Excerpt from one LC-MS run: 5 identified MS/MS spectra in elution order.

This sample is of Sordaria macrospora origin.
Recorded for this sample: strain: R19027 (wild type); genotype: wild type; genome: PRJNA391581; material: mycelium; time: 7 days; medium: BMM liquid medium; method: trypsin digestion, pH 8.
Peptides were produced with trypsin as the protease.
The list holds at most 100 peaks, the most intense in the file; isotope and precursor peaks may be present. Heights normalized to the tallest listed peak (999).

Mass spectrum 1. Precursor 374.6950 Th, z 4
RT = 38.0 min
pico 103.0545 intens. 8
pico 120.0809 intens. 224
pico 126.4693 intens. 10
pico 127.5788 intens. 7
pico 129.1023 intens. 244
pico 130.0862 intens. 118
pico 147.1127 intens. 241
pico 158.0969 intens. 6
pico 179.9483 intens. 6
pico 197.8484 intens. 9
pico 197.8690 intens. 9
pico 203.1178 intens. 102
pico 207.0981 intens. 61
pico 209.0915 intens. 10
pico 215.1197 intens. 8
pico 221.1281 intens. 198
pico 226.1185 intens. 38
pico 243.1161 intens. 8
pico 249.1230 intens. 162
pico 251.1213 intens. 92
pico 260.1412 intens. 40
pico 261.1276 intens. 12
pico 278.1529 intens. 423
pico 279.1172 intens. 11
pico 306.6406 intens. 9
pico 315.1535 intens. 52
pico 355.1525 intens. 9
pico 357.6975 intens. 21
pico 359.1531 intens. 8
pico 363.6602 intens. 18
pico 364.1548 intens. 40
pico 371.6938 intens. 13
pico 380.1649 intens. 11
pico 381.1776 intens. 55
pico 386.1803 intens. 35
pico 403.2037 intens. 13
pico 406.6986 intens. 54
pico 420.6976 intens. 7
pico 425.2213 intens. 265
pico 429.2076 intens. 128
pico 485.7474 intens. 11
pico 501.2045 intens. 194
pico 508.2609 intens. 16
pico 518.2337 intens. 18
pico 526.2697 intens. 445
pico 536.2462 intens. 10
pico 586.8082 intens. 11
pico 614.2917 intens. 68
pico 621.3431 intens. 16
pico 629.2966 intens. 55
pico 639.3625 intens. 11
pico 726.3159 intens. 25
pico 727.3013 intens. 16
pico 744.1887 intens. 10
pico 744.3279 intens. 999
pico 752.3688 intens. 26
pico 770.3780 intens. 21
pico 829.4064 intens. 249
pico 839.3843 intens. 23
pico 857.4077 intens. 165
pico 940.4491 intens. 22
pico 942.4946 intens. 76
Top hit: DKDRNDIITFMK
Certainty: 0.99
Could also be: none
Species: Sordaria macrospora
Matched peaks:
- imm. F, 120.0809
- y1-H2O, 129.1023
- y1-NH3, 130.0862
- y1, 147.1127
- b2-H2O, 226.1185
- b4-H2O^2, 249.1230
- internal-FM-CO, 251.1213
- y2-H2O, 260.1412
- y2-NH3, 261.1276
- y2, 278.1529
- internal-FM, 279.1172
- b5-NH3^2, 306.6406
- b5^2, 315.1535
- b3, 359.1531
- b6-H2O^2, 363.6602
- b6-NH3^2, 364.1548
- internal-TFM, 380.1649
- internal-DRN, 386.1803
- b7-NH3^2, 420.6976
- y3, 425.2213
- b7^2, 429.2076
- b8^2, 485.7474
- internal-DRND, 501.2045
- y4-H2O, 508.2609
- y4, 526.2697
- y5-H2O, 621.3431
- b5, 629.2966
- b6-H2O, 726.3159
- b6-NH3, 727.3013
- b6, 744.3279
- b7, 857.4077

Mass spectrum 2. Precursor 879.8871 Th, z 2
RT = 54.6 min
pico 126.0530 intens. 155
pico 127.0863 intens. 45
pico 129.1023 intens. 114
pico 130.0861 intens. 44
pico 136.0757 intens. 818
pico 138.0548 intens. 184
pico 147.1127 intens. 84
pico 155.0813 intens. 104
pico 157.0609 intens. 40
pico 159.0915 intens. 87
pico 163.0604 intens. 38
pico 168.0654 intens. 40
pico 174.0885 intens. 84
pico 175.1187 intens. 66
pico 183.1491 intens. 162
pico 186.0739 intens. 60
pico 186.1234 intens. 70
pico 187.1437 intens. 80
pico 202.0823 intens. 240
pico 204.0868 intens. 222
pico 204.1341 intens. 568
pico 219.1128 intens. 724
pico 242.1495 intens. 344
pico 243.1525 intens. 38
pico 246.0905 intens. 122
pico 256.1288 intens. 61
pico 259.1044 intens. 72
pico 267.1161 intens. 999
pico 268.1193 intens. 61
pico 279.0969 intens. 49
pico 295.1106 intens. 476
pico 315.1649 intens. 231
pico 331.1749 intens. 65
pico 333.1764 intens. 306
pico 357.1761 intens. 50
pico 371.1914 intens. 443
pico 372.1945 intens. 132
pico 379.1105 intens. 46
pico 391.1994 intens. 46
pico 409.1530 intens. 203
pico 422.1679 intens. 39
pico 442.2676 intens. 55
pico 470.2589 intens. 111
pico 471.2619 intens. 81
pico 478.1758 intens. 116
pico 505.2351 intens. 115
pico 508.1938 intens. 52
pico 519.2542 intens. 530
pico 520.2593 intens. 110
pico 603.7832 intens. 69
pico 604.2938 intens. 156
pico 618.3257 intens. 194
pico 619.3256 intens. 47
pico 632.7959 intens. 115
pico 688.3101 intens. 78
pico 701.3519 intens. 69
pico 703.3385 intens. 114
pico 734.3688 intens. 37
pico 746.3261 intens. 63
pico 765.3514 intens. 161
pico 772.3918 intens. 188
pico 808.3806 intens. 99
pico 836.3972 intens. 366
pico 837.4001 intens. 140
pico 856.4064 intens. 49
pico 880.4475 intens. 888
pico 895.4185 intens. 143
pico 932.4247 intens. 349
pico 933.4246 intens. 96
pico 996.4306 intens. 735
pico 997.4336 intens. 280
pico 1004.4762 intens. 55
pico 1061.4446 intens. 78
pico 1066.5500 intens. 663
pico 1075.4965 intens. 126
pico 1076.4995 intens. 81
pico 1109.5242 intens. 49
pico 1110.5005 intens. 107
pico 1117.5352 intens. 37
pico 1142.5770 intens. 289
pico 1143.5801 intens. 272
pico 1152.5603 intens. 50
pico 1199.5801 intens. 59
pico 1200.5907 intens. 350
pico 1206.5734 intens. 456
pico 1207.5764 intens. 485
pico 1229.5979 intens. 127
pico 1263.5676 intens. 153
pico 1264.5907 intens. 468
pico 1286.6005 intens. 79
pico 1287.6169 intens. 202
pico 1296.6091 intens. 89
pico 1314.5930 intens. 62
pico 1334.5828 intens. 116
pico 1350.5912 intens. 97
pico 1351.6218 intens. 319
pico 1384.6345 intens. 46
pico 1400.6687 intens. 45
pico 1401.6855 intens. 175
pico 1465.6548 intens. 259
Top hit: YMNSGPIC(cam)AM(ox)VWEGK
Certainty: 0.99
Could also be: none
Species: Sordaria macrospora
Matched peaks:
- internal-GP-CO, 127.0863
- y1-H2O, 129.1023
- y1-NH3, 130.0861
- imm. Y, 136.0757
- y1, 147.1127
- internal-GP, 155.0813
- imm. W, 159.0915
- internal-NS-CO, 174.0885
- y2-H2O, 186.1234
- internal-NS, 202.0823
- y2, 204.1341
- internal-MN, 246.0905
- internal-NSG, 259.1044
- a2, 267.1161
- a2 13C, 268.1193
- b2, 295.1106
- y3-H2O, 315.1649
- y3, 333.1764
- internal-C(cam)AM(ox), 379.1105
- b3, 409.1530
- b4-H2O, 478.1758
- y4, 519.2542
- y4 13C, 520.2593
- y10^2, 603.7832
- y5, 618.3257
- y5 13C, 619.3256
- internal-PIC(cam)AM(ox)V, 688.3101
- b7-NH3, 746.3261
- y6, 765.3514
- y7, 836.3972
- y7 13C, 837.4001
- y8-CH4SO, 932.4247
- y8-CH4SO 13C, 933.4246
- y8, 996.4306
- y8 13C, 997.4336
- y9, 1109.5242
- y11-CH4SO, 1199.5801
- y10, 1206.5734
- y10 13C, 1207.5764
- y11, 1263.5676
- y12, 1350.5912
- y13-CH4SO, 1400.6687

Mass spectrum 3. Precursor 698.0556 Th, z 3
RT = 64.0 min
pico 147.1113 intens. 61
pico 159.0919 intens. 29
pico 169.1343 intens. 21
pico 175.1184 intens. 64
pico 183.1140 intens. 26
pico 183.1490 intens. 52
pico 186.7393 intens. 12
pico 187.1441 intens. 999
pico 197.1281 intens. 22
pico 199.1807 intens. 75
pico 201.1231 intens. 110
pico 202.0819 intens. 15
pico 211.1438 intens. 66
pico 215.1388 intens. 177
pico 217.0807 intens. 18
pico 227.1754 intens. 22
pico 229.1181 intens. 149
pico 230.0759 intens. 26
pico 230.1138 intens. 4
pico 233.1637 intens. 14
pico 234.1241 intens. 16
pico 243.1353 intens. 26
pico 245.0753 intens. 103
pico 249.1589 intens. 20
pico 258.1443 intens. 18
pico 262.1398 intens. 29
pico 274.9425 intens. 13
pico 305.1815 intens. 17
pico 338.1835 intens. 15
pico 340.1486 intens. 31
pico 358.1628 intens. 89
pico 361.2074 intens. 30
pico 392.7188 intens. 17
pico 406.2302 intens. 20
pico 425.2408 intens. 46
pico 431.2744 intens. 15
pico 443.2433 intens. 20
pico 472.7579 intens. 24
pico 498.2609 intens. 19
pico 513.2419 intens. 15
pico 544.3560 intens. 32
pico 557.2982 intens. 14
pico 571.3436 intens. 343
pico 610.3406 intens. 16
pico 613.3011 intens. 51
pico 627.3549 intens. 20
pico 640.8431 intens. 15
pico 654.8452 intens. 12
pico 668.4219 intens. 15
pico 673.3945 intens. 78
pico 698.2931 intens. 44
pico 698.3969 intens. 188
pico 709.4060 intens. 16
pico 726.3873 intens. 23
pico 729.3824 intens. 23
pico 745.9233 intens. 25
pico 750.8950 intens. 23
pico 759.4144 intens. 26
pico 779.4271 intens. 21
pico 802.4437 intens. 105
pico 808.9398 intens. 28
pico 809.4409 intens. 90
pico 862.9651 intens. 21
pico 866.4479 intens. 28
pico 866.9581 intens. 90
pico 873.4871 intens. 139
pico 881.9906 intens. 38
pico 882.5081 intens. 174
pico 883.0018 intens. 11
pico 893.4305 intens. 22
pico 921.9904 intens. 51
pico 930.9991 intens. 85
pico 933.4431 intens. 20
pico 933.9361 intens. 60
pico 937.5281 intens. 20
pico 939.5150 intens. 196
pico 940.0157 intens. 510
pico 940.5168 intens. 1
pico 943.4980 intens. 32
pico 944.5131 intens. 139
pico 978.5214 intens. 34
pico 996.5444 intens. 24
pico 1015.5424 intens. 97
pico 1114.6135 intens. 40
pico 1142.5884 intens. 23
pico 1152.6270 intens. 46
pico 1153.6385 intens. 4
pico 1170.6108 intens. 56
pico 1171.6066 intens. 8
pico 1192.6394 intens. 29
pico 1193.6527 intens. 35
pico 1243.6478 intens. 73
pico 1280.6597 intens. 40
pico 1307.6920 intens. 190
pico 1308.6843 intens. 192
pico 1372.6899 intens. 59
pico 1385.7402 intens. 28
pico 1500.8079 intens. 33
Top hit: TIDGGLNRLPLSFHPLVDK
Certainty: 0.90
Could also be: none
Species: Sordaria macrospora
Matched peaks:
- y1, 147.1113
- a2, 187.1441
- b2-H2O, 197.1281
- b2, 215.1388
- internal-DGG, 230.0759
- y2, 262.1398
- y3, 361.2074
- internal-PLVD, 425.2408
- b6, 557.2982
- y5, 571.3436
- b12-H2O^2, 610.3406
- y16-NH3^2, 873.4871
- y16^2, 881.9906
- y17-NH3^2, 930.9991
- y17^2, 939.5150
- y10, 1152.6270
- y10 13C, 1153.6385

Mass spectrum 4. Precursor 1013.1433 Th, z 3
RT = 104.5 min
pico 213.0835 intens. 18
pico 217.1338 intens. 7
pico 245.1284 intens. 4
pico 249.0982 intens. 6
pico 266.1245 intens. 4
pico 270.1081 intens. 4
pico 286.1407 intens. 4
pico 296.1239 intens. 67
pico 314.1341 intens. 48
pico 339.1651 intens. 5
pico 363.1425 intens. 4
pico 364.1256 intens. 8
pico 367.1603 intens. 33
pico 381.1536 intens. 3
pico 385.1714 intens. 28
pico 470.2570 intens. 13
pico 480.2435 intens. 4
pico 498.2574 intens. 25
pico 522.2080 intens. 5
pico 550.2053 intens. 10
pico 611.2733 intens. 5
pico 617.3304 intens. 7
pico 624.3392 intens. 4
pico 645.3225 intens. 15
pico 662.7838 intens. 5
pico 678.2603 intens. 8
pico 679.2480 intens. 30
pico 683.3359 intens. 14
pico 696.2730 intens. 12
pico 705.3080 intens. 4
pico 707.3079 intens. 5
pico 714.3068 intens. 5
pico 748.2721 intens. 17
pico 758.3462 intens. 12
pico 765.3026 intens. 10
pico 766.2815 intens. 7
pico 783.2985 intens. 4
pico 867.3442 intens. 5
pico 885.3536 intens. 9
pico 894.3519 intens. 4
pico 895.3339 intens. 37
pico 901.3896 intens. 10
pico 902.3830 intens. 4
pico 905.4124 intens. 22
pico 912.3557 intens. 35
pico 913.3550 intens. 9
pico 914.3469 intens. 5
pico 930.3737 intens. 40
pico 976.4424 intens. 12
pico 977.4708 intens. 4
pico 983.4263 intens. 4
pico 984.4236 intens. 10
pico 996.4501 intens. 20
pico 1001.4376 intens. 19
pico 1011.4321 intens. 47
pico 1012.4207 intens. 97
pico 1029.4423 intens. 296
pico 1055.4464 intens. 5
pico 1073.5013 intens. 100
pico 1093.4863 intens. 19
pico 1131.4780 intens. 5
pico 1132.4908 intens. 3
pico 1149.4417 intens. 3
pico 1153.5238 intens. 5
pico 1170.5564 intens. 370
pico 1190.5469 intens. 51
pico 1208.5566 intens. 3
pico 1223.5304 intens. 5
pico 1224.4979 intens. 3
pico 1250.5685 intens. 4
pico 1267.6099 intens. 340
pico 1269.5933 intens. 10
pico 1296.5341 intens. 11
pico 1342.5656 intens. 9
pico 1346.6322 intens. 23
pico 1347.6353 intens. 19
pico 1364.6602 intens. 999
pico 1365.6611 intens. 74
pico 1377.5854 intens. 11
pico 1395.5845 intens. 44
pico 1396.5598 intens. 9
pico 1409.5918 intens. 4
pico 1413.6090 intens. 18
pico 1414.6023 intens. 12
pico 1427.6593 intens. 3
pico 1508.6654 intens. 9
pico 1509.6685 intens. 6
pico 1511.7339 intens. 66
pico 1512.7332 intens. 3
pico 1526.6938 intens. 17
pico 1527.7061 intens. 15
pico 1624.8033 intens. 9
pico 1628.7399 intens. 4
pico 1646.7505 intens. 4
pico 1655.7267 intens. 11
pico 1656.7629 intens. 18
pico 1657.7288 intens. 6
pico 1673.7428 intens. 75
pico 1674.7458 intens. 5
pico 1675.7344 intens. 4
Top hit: QHDWESFVPDTALFPPPPAFFTGYDR
Certainty: 0.90
Could also be: none
Species: Sordaria macrospora
Matched peaks:
- internal-FP-CO, 217.1338
- internal-FP, 245.1284
- b2-NH3, 249.0982
- b2, 266.1245
- internal-PDT-H2O, 296.1239
- internal-PDT, 314.1341
- b3-H2O, 363.1425
- b3-NH3, 364.1256
- b3, 381.1536
- internal-PDTA, 385.1714
- internal-PDTAL, 498.2574
- b4-NH3, 550.2053
- y5, 611.2733
- internal-PDTALF, 645.3225
- b11-H2O^2, 662.7838
- b5-H2O, 678.2603
- b5-NH3, 679.2480
- b5, 696.2730
- b12^2, 707.3079
- y6, 758.3462
- b6-H2O, 765.3026
- b6-NH3, 766.2815
- b6, 783.2985
- a7, 902.3830
- y7, 905.4124
- b7-H2O, 912.3557
- b7-H2O 13C, 913.3550
- b7, 930.3737
- y8, 976.4424
- b8-H2O, 1011.4321
- b8, 1029.4423
- y9, 1073.5013
- y10-NH3, 1153.5238
- y10, 1170.5564
- b10-NH3, 1224.4979
- y11-NH3, 1250.5685
- y11, 1267.6099
- b11, 1342.5656
- y12, 1364.6602
- y12 13C, 1365.6611
- b12-H2O, 1395.5845
- b12, 1413.6090
- b12 13C, 1414.6023
- b13-H2O, 1508.6654
- b13-H2O 13C, 1509.6685
- y13, 1511.7339
- y13 13C, 1512.7332
- b13, 1526.6938
- b13 13C, 1527.7061
- y14, 1624.8033
- b14, 1673.7428
- b14 13C, 1674.7458

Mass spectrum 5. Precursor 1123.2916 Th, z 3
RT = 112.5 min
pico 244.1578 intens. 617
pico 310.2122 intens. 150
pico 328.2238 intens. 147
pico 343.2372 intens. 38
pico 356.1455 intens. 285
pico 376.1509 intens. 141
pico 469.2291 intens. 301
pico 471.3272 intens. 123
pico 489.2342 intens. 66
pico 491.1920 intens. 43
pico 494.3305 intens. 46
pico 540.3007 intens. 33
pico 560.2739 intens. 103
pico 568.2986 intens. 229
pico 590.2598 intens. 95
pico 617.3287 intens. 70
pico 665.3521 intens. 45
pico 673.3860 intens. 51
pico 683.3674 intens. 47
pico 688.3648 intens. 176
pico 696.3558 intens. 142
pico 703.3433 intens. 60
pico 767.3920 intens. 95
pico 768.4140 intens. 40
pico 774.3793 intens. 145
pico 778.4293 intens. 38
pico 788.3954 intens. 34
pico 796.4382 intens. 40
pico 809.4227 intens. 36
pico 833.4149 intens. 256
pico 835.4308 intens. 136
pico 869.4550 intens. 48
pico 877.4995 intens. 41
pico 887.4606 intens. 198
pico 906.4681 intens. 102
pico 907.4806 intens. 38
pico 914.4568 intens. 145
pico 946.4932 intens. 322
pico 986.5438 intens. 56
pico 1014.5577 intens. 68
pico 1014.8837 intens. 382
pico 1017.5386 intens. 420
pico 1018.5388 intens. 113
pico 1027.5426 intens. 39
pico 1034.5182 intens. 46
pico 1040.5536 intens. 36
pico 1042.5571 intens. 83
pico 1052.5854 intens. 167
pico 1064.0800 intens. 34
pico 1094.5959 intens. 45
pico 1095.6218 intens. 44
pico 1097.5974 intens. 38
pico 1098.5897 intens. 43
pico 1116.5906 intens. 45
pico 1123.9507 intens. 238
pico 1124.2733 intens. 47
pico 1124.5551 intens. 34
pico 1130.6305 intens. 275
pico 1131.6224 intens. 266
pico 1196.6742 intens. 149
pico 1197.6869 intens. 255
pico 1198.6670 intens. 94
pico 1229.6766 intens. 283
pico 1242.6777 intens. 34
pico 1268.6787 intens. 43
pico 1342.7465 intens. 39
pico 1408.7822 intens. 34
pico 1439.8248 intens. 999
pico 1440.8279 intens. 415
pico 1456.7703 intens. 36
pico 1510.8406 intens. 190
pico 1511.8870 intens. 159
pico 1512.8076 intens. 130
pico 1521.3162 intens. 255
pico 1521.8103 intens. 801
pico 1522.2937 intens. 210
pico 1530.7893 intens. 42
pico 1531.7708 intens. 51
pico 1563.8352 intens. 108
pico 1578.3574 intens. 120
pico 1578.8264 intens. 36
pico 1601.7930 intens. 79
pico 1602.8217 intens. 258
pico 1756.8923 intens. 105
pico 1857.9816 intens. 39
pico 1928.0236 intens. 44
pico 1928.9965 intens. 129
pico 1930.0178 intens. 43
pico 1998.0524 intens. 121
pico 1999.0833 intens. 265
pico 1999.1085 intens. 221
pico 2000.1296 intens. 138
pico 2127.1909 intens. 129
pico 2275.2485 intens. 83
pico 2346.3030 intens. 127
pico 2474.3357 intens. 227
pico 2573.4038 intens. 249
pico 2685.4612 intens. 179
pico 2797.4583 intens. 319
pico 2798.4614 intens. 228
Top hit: TILPEELVQAFKPDYIAPLVLALC(cam)SDKVPK
Certainty: 0.99
Could also be: none
Species: Sordaria macrospora
Matched peaks:
- b3-H2O, 310.2122
- b3, 328.2238
- y3, 343.2372
- internal-PEE, 356.1455
- internal-PDY, 376.1509
- internal-LPEE, 469.2291
- y4, 471.3272
- internal-PDYI, 489.2342
- internal-C(cam)SDK, 491.1920
- internal-PLVLA, 494.3305
- internal-PEELV, 568.2986
- b6-H2O, 665.3521
- y6, 673.3860
- b6, 683.3674
- internal-PEELVQ, 696.3558
- b7-H2O, 778.4293
- b7, 796.4382
- y7, 833.4149
- b8-H2O, 877.4995
- y8, 946.4932
- y9, 1017.5386
- y9 13C, 1018.5388
- y19^2, 1064.0800
- b10, 1094.5959
- y10, 1130.6305
- y11, 1229.6766
- y12, 1342.7465
- y13, 1439.8248
- y13 13C, 1440.8279
- y14, 1510.8406
- b14-H2O, 1563.8352
- b16, 1857.9816
- b17, 1928.9965
- y18, 1999.0833
- y19, 2127.1909
- y24, 2685.4612
- y25-NH3, 2797.4583
- y25-NH3 13C, 2798.4614